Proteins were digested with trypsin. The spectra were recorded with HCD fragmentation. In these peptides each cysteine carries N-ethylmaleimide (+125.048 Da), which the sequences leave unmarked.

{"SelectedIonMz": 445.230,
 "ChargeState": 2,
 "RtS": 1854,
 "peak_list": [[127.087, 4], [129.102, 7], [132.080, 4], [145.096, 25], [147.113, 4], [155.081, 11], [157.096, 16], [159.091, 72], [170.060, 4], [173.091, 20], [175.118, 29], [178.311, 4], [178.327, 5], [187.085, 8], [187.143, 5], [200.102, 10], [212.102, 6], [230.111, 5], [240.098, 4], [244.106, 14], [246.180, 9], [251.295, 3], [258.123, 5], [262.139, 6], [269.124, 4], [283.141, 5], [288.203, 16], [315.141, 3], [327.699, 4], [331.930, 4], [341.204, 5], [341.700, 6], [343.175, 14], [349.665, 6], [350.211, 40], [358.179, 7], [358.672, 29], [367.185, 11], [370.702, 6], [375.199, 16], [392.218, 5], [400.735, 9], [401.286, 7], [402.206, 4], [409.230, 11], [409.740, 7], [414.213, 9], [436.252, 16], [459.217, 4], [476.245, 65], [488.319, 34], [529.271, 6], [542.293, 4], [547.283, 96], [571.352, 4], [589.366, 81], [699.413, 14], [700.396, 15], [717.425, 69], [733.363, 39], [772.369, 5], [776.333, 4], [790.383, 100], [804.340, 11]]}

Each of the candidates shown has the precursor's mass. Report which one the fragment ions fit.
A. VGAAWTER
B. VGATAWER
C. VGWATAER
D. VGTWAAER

The answer is C.

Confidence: confident
Fragment annotation: a2+ = 129.102, b2+ = 157.096, imm(W) = 159.091, y1+ = 175.118, y4-NH3++ = 230.111, internal GW = 244.106, internal WA = 258.123, b3+ = 343.175, y6-NH3++ = 358.672, y6++ = 367.185, y3+ = 375.199, b4+ = 414.213, y4-NH3+ = 459.217, y4+ = 476.245, y5-H2O+ = 529.271, y5+ = 547.283, y6+ = 733.363, y7-H2O+ = 772.369, y7+ = 790.383
Likely also present: ATQTSLLR, charge 2, m/z 445.26; its peaks: b2+ = 173.091, y2+ = 288.203, y3+ = 401.286, y4+ = 488.319, y5+ = 589.366, y6+ = 717.425